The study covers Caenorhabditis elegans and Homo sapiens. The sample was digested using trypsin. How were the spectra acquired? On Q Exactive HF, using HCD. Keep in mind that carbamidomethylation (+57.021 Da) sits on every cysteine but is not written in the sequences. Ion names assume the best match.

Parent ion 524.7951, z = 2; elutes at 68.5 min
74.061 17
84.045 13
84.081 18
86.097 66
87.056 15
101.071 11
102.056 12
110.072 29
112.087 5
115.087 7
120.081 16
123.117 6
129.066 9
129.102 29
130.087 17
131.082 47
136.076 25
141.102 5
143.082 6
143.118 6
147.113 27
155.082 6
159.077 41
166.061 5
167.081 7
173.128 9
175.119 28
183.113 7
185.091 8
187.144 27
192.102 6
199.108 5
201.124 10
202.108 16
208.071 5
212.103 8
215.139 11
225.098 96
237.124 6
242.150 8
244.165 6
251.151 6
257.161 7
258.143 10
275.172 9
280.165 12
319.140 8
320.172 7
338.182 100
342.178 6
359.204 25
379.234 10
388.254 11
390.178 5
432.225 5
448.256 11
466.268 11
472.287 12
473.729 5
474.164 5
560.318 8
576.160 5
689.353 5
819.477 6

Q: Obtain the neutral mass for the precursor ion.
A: Using (m/z − 1.00728) × 2, the mass is 1047.576 Da.

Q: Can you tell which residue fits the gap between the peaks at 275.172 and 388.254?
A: Observed difference: 113.082. Matching residue: leucine or isoleucine (L/I). Residue mass: 113.084.

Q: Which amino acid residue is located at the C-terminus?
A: K, that is, lysine.

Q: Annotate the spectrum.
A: y(1) +K at 147.113, y(2) +Q at 275.172, y(3) +I at 388.254, y(7) at 819.477, b(2) +SA at 159.077, y(1)-18 at 129.102, y(1)-17 at 130.087, y(2)-18 at 257.161, y(2)-17 at 258.143, b(3)-18 at 212.103, a(2) at 131.082, int(GNF) at 319.140, int(AGNF) at 390.178, int(GNFI) at 432.225, immonium Q-17 at 84.045, immonium K-17 at 84.081, immonium L/I at 86.097, immonium N at 87.056, immonium Q at 101.071, immonium F at 120.081

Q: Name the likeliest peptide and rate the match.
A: SAAGNFIIQK
Probability: 0.99
Other contenders: none

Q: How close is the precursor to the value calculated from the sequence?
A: The theoretical m/z is 524.7929, which gives an error of +4.1 ppm.